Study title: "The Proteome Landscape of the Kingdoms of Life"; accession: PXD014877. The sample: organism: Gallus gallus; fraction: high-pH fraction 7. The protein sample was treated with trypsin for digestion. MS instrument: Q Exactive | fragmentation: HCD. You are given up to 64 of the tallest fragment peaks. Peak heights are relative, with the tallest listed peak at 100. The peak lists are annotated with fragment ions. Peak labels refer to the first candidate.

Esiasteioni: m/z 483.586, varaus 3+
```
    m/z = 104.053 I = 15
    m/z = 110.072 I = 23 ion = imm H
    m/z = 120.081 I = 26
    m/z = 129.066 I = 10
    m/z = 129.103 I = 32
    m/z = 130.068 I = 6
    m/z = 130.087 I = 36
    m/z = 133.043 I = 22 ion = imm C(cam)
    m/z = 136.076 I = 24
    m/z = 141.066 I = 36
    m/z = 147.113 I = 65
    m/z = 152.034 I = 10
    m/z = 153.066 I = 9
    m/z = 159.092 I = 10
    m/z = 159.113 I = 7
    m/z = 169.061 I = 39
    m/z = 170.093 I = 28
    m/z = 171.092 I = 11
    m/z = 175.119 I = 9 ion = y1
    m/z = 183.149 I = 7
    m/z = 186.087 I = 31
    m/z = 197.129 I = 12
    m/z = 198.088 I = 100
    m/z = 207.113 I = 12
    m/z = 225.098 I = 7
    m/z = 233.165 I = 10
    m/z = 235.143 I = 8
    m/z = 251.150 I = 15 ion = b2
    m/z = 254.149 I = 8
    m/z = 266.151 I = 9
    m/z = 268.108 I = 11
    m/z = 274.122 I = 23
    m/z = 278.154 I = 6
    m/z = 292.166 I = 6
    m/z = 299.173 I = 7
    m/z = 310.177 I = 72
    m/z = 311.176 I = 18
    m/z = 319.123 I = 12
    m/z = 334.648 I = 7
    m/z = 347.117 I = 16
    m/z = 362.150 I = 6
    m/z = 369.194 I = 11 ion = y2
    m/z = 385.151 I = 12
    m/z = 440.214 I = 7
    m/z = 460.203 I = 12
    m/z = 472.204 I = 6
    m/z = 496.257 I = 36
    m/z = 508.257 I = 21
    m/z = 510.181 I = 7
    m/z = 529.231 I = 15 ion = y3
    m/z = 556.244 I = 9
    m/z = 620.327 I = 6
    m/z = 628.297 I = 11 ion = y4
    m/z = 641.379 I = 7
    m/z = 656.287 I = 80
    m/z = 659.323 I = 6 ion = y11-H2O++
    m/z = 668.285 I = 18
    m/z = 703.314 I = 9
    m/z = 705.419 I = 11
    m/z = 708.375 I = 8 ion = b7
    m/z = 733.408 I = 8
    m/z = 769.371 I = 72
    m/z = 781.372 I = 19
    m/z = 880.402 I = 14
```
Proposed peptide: LHASVEALVC[Carbamidomethyl]H[Carbamidomethyl]R
Match probability: 40%
Other contenders: nothing close
Measured neutral mass: 1447.736 Da